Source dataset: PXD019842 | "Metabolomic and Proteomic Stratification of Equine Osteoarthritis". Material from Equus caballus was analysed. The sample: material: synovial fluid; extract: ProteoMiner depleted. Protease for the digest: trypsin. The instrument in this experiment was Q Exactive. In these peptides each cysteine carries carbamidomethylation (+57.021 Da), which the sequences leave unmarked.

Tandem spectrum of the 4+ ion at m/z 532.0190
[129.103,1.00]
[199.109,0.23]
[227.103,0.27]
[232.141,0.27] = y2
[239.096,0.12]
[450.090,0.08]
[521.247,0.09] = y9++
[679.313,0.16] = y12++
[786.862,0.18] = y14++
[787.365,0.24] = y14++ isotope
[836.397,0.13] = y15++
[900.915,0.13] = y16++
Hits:
- VKPEVSQSTQAHESNRDGR (0.90)
Chemical formula: C85H141N31O33 | Monoisotopic mass: 2124.0308 Da | Precursor error: +7.6 ppm | Intensity explained: 41% | Bond coverage: 6 of 18 | Organism: Equus caballus | Residues the ladder does not order: V1-P3, S6-Q7, S8-Q10, A11-D17, G18-R19